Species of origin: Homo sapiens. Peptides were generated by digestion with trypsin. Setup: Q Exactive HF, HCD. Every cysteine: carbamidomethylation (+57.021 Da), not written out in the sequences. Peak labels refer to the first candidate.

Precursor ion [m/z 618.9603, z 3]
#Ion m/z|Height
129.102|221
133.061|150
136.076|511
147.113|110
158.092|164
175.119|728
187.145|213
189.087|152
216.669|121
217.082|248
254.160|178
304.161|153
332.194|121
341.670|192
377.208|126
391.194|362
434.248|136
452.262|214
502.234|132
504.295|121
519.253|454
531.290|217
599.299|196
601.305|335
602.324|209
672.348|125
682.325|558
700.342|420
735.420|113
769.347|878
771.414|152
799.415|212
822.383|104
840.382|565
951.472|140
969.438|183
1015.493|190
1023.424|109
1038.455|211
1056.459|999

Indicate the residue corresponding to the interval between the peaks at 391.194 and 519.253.
The two peaks differ by 128.059; this matches glutamine (Q), residue mass 128.059.

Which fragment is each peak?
{"175.119": "y1 +R", "304.161": "y2 +E", "391.194": "y3 +S", "519.253": "y4 +Q", "682.325": "y5 +Y", "769.347": "y6 +S", "840.382": "y7 +A", "969.438": "y8 +E", "1056.459": "y9 +S", "254.160": "b2 +RP", "452.262": "b4 +PT", "599.299": "b5 +M[+15.9949]", "700.342": "b6 +T", "799.415": "b7 +V", "1015.493": "b9 +SE", "158.092": "y1-17", "822.383": "y7-18", "1038.455": "y9-18", "434.248": "b4-18", "341.670": "b6-18^2", "735.420": "b7-64", "672.348": "a6", "771.414": "a7", "189.087": "internal-SE-28", "217.082": "internal-SE", "136.076": "imm. Y"}

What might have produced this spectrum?
RPPTM[+15.9949]TVSEASYQSER (prob. 99%)

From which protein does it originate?
LIM domain only protein 7 (LMO7, Q8WWI1), residues 815 to 830.